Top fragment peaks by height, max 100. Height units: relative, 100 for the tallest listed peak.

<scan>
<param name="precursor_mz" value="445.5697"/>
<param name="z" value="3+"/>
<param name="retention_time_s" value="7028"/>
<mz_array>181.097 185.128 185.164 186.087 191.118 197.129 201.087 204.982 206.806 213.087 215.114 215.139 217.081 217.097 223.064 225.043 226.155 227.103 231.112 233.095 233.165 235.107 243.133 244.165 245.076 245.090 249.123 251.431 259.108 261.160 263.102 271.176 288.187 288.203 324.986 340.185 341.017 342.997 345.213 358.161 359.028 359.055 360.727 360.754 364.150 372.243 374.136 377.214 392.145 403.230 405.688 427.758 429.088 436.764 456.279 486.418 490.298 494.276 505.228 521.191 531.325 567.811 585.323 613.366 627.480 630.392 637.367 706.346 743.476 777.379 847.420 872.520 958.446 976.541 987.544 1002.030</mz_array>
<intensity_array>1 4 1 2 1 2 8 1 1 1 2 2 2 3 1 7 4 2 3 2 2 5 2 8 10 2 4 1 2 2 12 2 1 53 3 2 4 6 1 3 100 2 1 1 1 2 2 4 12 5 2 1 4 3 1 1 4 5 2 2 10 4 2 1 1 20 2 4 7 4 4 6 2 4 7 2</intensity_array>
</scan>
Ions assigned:
y2 +IR 288.203
y3 +D 403.230
y4 +K 531.325
y5 +V 630.392
y6 +I 743.476
y6^2+ 372.243
y7 +E 872.520
y7^2+ 436.764
y8 +D 987.544
y8^2+ 494.276
y9^2+ +F 567.811
b2 +AE 201.087
y2-NH3 271.176
y5-NH3 613.366
y7-H2O^2+ 427.758
internal-DEI 358.161
internal-EFD-H2O 374.136
internal-EFD 392.145
internal-IVKD 456.279
internal-FDEI 505.228
internal-EFDE 521.191
Peptide matches:
1. AEFDEIVKDIR, probability 0.99
Mods: none
Molecular formula: C59H95N15O20
Mass error: -0.4 ppm
Share of listed intensity explained: 38%
From protein: HTH HARE-type domain-containing protein (CT1399, Q8KCL6)

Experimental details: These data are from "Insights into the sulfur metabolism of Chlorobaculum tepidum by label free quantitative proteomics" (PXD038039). The sample was sourced from Chlorobaculum tepidum TLS. Sample conditions: material: whole cell lysate; time: 20 hours post incubation. Proteins were cut into peptides with trypsin. Method used for fragmentation: HCD.